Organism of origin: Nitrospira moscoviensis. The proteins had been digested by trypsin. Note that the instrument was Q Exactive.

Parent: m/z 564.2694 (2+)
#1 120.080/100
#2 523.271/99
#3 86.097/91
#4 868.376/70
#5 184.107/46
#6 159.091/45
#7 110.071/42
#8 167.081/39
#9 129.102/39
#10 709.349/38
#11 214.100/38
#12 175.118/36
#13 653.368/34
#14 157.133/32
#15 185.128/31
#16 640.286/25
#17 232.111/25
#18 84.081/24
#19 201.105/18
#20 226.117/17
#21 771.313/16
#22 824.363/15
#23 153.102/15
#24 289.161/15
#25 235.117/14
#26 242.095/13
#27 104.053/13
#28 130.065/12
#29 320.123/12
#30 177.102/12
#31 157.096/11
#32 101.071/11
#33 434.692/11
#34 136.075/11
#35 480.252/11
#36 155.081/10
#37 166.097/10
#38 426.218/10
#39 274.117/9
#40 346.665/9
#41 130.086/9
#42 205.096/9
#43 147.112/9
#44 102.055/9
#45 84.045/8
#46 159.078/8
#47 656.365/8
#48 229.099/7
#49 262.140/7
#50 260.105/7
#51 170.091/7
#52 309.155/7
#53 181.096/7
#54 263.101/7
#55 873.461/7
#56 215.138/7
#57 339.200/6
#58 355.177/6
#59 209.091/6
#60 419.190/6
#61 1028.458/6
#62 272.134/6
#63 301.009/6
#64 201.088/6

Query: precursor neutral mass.
Taking the proton mass 1.00728 off the m/z and then multiplying by 2 gives 1126.524 Da.

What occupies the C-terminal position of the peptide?
Arginine, i.e. R.

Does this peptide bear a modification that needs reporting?
Negative.

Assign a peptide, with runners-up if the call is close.
VGFDWPHNR (confidence 99%)

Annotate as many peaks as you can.
mz,ion
110.071,immonium H
120.080,immonium F
129.102,a(2)
157.096,b(2)
159.091,immonium W
175.118,y(1)
262.140,y(4)++
272.134,y(2)-NH3
289.161,y(2)
320.123,int. GFD
346.665,y(5)-NH3++
355.177,y(5)++
419.190,b(4)
426.218,y(3)
523.271,y(4)
709.349,y(5)
1028.458,y(8)